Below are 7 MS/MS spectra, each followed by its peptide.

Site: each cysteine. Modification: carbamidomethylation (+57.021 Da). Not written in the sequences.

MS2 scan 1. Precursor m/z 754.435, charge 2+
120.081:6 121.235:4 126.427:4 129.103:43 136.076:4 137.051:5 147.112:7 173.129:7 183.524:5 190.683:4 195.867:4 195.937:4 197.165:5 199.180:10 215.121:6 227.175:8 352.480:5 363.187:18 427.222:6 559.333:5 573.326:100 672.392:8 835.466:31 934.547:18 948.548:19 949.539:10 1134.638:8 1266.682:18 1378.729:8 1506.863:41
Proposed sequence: KLMSVIYVPLTDK isolated at M+1 (99%)
Elemental formula: C70H119N15O19S | Calculated mass: 1505.8527 Da | Order not fixed by the main ion series: K1-M3, S4-V5, I6-Y7, P9-L10, T11-D12
Explained peaks:
- y1, 147.112
- y3, 363.187
- y5, 573.326
- y6, 672.392
- y8, 948.548
- y10, 1134.638
- b5, 559.333
- b7, 835.466
- b8, 934.547
- y1-H2O, 129.103
- precursor, 1506.863
- int PLTD, 427.222
- Imm-Y, 136.076

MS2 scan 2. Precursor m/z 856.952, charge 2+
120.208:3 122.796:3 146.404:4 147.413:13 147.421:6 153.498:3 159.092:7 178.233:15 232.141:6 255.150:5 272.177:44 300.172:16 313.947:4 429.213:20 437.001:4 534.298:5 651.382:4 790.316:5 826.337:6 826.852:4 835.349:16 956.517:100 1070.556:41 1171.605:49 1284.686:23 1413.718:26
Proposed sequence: WIELTNPATNEVIGR (90%)
Elemental formula: C76H121N21O24 | Calculated mass: 1711.8893 Da | Order not fixed by the main ion series: W1-I2, P7-I13, G14-R15
Explained peaks:
- y2, 232.141
- y9, 956.517
- y10, 1070.556
- y11, 1171.605
- y12, 1284.686
- y13, 1413.718
- b2, 300.172
- b3, 429.213
- a2, 272.177
- Imm-W, 159.092

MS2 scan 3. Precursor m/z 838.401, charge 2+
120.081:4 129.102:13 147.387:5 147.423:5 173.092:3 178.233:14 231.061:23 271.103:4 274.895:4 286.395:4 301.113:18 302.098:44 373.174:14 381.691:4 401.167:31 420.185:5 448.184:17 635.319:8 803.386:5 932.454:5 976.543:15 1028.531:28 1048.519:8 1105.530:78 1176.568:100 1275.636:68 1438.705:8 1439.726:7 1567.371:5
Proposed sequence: N[Deamidated]DAVVAGGGAIDMEISR (85%) / anything else (15%)
Elemental formula: C68H114N20O27S | Calculated mass: 1674.7883 Da | Source protein: T-complex protein 1 subunit eta (LOC113507248, A0A7E5WZQ1) | Location: 402-418 | Order not fixed by the main ion series: N1-D2, G8-D12, M13-R17
Explained peaks:
- y5, 635.319
- y10, 1048.519
- y11, 1105.530
- y12, 1176.568
- y13, 1275.636
- b2, 231.061
- b3, 302.098
- b4, 401.167
- a4, 373.174

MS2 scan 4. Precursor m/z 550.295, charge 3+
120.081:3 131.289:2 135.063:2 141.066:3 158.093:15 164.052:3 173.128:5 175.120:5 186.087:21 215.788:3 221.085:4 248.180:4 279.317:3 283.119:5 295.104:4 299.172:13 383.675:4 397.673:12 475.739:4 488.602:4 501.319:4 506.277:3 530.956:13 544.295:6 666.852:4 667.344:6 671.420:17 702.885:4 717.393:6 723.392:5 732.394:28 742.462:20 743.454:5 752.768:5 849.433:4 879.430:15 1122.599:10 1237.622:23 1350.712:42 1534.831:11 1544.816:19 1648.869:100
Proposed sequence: NALLDAASIAGLNVLR + a calcium ion in place of two protons (+37.947 Da) (site open) (90%)
Source protein: 97 kDa heat shock protein isoform X1 (LOC113508321, A0A7E5X348) | Location: 157-172
Explained peaks:
- y1, 175.120
- y4, 501.319
- y6, 671.420
- y7, 742.462
- y12, 1237.622
- y13, 1350.712
- y14++, 732.394
- y14+++, 488.602
- y15, 1534.831
- b2, 186.087
- b3, 299.172
- y13-H2O++, 666.852
- y13-NH3++, 667.344
- y14-H2O++, 723.392
- a2, 158.093
- precursor-H2O+++, 544.295
- precursor, 1648.869

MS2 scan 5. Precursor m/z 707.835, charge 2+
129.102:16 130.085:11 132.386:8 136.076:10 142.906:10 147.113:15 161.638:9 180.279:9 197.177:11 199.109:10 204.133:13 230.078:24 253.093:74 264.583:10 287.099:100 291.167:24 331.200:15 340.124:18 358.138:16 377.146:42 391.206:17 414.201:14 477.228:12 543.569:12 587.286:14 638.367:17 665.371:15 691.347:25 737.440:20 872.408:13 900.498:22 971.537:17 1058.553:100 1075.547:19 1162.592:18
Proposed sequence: HDSPGLLSMAN[Deamidated]SGK (85%) / anything else (15%)
Elemental formula: C58H95N17O22S | Calculated mass: 1413.6558 Da | Order not fixed by the main ion series: H1-D2, P4-M9, A10-N11
Explained peaks:
- y1, 147.113
- y2, 204.133
- y3, 291.167
- y5, 477.228
- y11, 1075.547
- y12, 1162.592
- b2, 253.093
- b3, 340.124
- y1-H2O, 129.102
- y1-NH3, 130.085

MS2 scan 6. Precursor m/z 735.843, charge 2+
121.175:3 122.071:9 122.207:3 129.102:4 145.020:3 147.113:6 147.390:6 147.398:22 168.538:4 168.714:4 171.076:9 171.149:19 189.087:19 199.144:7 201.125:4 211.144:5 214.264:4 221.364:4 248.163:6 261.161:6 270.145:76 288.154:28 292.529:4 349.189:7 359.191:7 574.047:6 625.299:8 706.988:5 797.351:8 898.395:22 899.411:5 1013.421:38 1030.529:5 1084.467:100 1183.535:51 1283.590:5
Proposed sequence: STVVADTGDFEAMK (99%)
Elemental formula: C62H99N15O24S | Calculated mass: 1469.6708 Da | Source protein: Transaldolase (LOC113508324, A0A7E5X3X2) | Location: 22-35 | Order not fixed by the main ion series: S1-T2, G8-D9, F10-E11, A12-M13
Explained peaks:
- y1, 147.113
- y3, 349.189
- y5, 625.299
- y7, 797.351
- y8, 898.395
- y9, 1013.421
- y10, 1084.467
- y11, 1183.535
- b2, 189.087
- b3, 288.154
- y1-H2O, 129.102
- b2-H2O, 171.076
- b3-H2O, 270.145
- int VV-CO, 171.149
- int VV, 199.144
- int TV, 201.125

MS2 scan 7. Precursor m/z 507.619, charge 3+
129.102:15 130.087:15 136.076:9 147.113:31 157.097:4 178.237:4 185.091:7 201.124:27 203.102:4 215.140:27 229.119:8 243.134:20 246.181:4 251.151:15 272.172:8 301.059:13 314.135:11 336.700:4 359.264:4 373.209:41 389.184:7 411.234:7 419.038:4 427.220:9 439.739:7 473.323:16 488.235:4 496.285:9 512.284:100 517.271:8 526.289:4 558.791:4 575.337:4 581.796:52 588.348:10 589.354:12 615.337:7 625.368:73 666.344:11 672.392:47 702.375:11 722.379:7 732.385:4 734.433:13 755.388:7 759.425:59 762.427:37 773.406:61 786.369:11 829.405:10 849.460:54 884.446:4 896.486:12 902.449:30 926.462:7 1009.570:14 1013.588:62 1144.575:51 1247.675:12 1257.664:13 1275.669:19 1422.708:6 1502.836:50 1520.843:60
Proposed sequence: [Formyl]-RVIDLHSPSEIVK (85%) / anything else (15%)
Elemental formula: C67H113N19O21 | Calculated mass: 1519.8358 Da | Order not fixed by the main ion series: R1-D4
Explained peaks:
- y1, 147.113
- y2, 246.181
- y3, 359.264
- y5, 575.337
- y6, 672.392
- y6++, 336.700
- y7, 759.425
- y8, 896.486
- y9, 1009.570
- b4, 512.284
- b5, 625.368
- b6, 762.427
- b7, 849.460
- b9++, 517.271
- b10++, 581.796
- b11, 1275.669
- y1-H2O, 129.102
- y1-NH3, 130.087
- y8-H2O++, 439.739
- y9-H2O++, 496.285
- b10-H2O, 1144.575
- b11-H2O, 1257.664
- a6, 734.433
- a11, 1247.675
- precursor, 1520.843
- int SP-CO, 157.097
- int SP, 185.091
- int ID-CO, 201.124
- int EI-CO, 215.140
- int ID, 229.119
- int EI, 243.134
- int LH, 251.151
- int PSE, 314.135
- int PSEI, 427.220
- int PSEIV, 526.289

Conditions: Species listed for the study: Spodoptera frugiperda and Trichoplusia ni. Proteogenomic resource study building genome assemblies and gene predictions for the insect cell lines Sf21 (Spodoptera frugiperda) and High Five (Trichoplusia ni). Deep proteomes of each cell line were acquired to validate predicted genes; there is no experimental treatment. Proteins were subjected to digestion with trypsin. Fragments with a clear isotope pattern were recalculated as singly charged ions.